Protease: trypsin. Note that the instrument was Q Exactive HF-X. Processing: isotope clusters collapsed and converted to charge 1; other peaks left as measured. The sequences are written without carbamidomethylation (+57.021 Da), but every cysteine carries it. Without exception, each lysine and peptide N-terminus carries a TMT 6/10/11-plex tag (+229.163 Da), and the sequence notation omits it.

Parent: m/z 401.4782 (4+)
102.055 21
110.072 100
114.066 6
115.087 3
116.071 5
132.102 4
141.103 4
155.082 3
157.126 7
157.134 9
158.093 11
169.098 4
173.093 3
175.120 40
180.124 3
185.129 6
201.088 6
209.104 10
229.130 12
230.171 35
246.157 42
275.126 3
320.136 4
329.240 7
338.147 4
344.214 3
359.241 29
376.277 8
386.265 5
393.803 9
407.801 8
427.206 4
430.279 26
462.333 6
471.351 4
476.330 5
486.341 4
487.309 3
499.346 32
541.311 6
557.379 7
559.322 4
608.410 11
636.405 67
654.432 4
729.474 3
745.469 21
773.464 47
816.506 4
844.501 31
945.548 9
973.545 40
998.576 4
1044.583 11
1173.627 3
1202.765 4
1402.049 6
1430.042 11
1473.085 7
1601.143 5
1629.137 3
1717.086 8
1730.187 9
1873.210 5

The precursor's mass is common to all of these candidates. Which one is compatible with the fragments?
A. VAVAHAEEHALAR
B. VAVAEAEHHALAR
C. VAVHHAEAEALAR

C. Number of matched b and y ions: 8 for A, 8 for B and 14 for C.

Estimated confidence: confident, 99%
Annotation: 110.072 immonium H, 636.405 b4, 773.464 b5, 246.157 y2, 175.120 y1, 973.545 b7, 230.171 whole tag, 499.346 b3, 844.501 b6, 359.241 y3, 430.279 y4, 102.055 immonium E, 745.469 a5, 229.130 y2-NH3, 158.093 y1-NH3, 608.410 a4, 1044.583 b8, 209.104 internal HA, 945.548 a7, 157.134 internal AL-CO, 329.240 b1, 185.129 internal AL, 201.088 internal AE, 541.311 y5-H2O, 816.506 a6, 559.322 y5, 320.136 internal HAE-H2O, 471.351 a3, 338.147 internal HAE, 1173.627 b9, 180.124 y3(2+), 173.093 internal AE-CO, 275.126 internal HH